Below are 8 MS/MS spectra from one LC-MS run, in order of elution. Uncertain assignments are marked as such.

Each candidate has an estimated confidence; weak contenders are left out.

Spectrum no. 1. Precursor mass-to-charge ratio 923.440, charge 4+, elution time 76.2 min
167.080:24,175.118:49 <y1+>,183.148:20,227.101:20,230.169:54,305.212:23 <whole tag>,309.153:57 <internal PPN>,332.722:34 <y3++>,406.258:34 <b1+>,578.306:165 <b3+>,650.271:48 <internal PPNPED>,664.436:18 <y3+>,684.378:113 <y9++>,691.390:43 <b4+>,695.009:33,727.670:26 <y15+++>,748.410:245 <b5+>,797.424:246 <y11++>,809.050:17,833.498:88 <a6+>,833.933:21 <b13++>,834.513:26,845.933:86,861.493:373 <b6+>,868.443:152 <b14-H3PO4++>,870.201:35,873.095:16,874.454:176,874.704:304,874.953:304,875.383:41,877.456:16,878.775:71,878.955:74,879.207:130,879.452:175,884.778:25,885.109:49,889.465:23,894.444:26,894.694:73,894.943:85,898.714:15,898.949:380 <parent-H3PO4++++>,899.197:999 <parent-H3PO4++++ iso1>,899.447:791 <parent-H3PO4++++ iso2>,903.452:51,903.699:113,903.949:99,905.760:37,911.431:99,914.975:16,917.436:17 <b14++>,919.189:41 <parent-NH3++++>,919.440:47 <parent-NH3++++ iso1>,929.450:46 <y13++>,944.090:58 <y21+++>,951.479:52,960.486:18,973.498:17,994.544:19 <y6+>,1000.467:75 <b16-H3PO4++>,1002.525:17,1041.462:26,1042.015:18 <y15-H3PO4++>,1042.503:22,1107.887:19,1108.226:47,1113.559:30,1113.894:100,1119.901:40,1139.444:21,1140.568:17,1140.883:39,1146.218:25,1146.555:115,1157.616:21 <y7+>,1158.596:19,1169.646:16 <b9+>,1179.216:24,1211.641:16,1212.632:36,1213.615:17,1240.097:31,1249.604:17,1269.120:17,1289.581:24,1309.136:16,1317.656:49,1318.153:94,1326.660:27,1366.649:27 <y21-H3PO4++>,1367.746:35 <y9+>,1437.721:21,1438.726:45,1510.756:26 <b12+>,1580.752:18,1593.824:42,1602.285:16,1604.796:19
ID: [+304.2071]-TGDLGIPPNPEDRS[+79.9663]PS[+79.9663]PEPIYNSEGK[+304.2071]R - very strong
Modified residues: a TMTpro tag on the N-terminus, phosphorylation on S14, phosphorylation on S16 and a TMTpro tag on K26 | Molecular formula: C141[13C]14H248N38[15N]4O57P2 | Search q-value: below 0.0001 | Order not fixed by the main ion series: G2-D3, P7-N9, P10-D12, P15-S16, P17-E18, P19-I20, N22-E24, G25-K26

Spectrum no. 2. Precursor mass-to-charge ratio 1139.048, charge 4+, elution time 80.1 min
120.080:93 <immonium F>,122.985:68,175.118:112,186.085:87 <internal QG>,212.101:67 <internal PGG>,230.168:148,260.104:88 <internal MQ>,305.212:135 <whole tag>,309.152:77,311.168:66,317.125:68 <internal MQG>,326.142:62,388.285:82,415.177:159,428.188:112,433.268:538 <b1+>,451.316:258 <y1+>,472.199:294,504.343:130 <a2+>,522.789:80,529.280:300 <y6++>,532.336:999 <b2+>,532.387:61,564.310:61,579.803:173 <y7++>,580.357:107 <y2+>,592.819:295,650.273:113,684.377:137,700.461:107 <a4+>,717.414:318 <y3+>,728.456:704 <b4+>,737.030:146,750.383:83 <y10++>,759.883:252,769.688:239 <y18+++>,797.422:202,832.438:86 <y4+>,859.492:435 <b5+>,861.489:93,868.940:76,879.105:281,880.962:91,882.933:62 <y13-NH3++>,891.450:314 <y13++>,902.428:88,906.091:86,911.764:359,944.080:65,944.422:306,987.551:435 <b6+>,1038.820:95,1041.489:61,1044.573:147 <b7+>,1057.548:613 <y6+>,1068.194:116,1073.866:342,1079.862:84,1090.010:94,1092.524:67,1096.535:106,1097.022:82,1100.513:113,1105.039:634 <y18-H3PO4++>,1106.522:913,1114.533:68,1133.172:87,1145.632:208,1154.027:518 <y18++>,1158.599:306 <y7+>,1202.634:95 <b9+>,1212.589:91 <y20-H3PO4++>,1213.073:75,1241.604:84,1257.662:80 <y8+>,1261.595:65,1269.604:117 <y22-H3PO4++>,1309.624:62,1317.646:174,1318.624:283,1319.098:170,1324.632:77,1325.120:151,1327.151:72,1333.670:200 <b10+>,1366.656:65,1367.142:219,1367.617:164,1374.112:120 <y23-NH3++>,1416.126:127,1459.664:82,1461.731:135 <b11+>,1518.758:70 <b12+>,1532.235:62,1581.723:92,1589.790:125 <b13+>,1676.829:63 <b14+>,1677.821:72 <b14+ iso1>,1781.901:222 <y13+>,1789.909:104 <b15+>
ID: [+304.2071]-QVPVMQGTGMQGASIQGGSQPGGFS[+79.9663]PGQNQVTPQDHEK[+304.2071] - very strong
Modified residues: a TMTpro tag on the N-terminus, phosphorylation on S25 and a TMTpro tag on K38 | Molecular formula: C177[13C]14H305N52[15N]4O66PS2 | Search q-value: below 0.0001 | Order not fixed by the main ion series: P3-V4, T8-G9, Q16-Q20, P21-S25, P26-Q28, N29-Q30, P33-Q34

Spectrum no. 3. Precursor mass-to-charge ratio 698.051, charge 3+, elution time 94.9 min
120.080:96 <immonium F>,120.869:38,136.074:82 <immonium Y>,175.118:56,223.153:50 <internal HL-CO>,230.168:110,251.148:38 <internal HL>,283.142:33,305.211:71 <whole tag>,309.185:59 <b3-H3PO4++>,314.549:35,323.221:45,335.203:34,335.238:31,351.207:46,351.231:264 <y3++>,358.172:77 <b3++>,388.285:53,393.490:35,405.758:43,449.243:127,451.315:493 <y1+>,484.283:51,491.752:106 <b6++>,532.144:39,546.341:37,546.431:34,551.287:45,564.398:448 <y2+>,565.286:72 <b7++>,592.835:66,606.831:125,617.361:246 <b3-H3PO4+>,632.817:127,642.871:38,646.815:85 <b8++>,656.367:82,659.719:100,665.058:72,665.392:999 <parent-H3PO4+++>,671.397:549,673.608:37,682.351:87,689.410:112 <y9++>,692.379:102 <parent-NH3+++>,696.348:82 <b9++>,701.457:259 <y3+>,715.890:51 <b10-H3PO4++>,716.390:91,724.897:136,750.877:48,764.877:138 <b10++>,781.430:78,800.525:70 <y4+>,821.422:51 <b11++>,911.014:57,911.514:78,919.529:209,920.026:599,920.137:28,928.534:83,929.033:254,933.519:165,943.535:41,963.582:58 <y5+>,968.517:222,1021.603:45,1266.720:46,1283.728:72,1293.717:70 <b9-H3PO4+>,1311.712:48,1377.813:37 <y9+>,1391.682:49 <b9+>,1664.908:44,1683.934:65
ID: [+304.2071]-SRS[+79.9663]PLGFYVHLK[+304.2071] - strong; else [+304.2071]-S[+79.9663]RSPLGFYVHLK[+304.2071] - very weak
Modified residues: a TMTpro tag on the N-terminus, phosphorylation on S3 and a TMTpro tag on K12 | Molecular formula: C82[13C]14H153N20[15N]4O25P | Order not fixed by the main ion series: S1-S3, P4-G6

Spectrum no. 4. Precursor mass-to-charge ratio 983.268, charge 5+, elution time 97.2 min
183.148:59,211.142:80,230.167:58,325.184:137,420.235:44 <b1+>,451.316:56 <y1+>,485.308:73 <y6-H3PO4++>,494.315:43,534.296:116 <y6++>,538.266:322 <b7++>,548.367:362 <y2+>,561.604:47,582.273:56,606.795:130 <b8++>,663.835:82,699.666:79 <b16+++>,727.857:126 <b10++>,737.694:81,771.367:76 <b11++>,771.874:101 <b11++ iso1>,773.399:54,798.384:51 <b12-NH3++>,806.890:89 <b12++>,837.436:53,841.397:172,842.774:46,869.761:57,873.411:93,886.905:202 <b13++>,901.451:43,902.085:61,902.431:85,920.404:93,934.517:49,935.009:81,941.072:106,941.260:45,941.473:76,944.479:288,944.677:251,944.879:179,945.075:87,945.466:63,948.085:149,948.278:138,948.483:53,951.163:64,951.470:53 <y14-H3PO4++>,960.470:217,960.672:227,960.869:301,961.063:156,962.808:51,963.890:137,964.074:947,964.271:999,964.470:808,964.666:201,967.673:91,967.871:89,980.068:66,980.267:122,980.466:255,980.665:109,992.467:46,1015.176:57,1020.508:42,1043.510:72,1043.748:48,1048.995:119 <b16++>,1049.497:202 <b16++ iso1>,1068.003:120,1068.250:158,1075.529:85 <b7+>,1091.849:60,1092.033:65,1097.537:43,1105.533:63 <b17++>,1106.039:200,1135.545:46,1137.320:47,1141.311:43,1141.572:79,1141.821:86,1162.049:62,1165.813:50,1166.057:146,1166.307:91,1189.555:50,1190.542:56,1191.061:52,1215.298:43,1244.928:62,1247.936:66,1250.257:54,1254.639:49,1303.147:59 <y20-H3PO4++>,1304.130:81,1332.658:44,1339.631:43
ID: [+304.2071]-DREGPTDHLESAC[+57.0215]PLNLPLQNNHTAADMYLS[+79.9663]PVRS[+79.9663]PK[+304.2071] - moderate; else [+304.2071]-DREGPTDHLESAC[+57.0215]PLNLPLQNNHTAADMY[+79.9663]LSPVRS[+79.9663]PK[+304.2071] - very weak

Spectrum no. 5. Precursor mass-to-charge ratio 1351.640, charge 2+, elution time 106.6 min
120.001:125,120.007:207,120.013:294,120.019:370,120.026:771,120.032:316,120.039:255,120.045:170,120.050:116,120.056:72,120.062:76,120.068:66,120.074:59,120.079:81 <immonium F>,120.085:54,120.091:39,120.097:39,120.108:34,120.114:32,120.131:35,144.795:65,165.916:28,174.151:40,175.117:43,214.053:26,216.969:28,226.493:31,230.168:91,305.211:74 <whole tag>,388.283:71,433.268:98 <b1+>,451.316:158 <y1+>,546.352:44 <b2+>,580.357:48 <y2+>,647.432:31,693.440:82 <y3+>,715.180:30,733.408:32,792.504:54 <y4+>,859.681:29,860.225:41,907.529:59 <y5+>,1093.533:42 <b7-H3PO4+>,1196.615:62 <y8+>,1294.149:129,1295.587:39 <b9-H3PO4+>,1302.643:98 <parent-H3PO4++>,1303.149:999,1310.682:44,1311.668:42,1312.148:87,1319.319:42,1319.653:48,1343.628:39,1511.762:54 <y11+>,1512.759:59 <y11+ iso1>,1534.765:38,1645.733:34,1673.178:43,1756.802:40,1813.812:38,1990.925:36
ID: [+304.2071]-QLSFS[+79.9663]EDSDLSSDDVLEK[+304.2071] - weak; else [+304.2071]-QLS[+79.9663]FSEDSDLSSDDVLEK[+304.2071] - very weak

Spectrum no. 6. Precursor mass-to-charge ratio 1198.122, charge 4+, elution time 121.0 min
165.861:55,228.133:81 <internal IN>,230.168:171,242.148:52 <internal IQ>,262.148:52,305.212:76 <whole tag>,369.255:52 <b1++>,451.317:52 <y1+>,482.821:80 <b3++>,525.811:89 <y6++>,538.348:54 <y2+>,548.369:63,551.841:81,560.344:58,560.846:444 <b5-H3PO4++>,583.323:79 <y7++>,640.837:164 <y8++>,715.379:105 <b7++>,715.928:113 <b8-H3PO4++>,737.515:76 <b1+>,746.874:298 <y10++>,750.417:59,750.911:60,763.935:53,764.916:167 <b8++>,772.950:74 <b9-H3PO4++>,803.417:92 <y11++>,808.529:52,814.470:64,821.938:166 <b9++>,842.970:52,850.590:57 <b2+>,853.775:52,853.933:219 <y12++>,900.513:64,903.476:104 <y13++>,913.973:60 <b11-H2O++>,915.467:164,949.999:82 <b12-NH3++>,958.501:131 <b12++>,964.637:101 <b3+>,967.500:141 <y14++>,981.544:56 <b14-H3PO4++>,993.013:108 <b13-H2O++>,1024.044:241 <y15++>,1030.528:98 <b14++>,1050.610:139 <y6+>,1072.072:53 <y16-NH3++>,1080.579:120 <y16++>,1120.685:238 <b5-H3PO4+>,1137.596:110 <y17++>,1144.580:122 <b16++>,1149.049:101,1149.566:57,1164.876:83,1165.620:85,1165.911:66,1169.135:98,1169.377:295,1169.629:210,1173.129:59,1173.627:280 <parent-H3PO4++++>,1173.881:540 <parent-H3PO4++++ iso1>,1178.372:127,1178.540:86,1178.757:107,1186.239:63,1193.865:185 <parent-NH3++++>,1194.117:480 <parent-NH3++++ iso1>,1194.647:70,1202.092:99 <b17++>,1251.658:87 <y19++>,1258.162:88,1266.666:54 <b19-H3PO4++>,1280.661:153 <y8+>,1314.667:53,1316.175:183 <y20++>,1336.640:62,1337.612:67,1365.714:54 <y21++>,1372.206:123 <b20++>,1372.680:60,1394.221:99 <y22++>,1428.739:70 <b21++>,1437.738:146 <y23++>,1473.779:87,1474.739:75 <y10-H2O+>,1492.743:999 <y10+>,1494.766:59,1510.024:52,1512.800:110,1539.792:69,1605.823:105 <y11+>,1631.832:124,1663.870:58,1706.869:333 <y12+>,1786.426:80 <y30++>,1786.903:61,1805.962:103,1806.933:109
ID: [+304.2071]-K[+304.2071]INSS[+79.9663]PNVNTTASGVEDLNIIQVTIPDDDNERLSK[+304.2071] - strong; else [+304.2071]-K[+304.2071]INS[+79.9663]SPNVNTTASGVEDLNIIQVTIPDDDNERLSK[+304.2071] - very weak
Modified residues: a TMTpro tag on the N-terminus, a TMTpro tag on K1, phosphorylation on S5 and a TMTpro tag on K35 | Molecular formula: C183[13C]21H342N49[15N]6O73P | Order not fixed by the main ion series: S4-S5, P6-N7, T10-A12, P26-D27, N30-L33

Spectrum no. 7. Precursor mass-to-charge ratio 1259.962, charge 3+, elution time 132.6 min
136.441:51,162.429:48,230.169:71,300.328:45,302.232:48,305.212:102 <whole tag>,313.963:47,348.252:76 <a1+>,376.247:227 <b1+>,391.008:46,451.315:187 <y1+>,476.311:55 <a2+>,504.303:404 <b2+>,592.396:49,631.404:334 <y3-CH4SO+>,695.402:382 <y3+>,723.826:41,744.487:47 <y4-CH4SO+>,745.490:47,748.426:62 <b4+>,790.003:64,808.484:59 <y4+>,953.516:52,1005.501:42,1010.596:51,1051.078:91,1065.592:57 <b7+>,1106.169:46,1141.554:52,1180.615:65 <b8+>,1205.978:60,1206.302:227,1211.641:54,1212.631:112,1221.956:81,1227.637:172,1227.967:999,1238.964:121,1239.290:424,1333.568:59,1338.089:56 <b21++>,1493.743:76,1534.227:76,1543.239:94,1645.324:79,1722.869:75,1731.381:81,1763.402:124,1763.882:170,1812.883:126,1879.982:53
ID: [+304.2071]-AQPFGFIDS[+79.9663]DTDAEEERIPATPVVIPM[+15.9949]K[+304.2071] - weak; else [+304.2071]-AQPFGFIDSDTDAEEERIPAT[+79.9663]PVVIPM[+15.9949]K[+304.2071] - very weak; else [+304.2071]-AQPFGFIDSDT[+79.9663]DAEEERIPATPVVIPM[+15.9949]K[+304.2071] - very weak

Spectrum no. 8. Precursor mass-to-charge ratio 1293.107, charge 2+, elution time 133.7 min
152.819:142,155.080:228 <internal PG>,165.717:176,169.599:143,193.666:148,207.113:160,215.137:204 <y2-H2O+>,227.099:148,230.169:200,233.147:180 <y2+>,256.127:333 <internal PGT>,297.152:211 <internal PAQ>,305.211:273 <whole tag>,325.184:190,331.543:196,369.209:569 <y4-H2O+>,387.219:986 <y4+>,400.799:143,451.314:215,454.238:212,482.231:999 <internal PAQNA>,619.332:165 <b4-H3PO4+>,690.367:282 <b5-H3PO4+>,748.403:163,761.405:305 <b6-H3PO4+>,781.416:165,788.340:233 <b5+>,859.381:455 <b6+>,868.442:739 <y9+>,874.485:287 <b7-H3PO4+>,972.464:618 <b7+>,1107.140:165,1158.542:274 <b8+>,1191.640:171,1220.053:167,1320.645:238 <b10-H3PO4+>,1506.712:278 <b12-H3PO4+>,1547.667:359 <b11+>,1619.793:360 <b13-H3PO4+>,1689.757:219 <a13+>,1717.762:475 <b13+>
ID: [+304.2071]-SSS[+79.9663]AAALWMEEGLPAQNAPGTL - weak; else [+304.2071]-SS[+79.9663]SAAALWMEEGLPAQNAPGTL - very weak; else [+304.2071]-S[+79.9663]SSAAALWMEEGLPAQNAPGTL - very weak

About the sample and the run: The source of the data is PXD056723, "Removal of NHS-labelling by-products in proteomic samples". Species in the dataset: Homo sapiens and Bos taurus. Experimental condition: strain: Expi293; material: cell line tryptic peptides; treatment: pooled quench conditions; extract: phosphopeptide enriched (Zr IMAC); pooled channels: Tris, hydroxylamine, methylamine quench. Digestion protease: trypsin. The peptide ions were fragmented by HCD; the mass spectrometer was Orbitrap Ascend.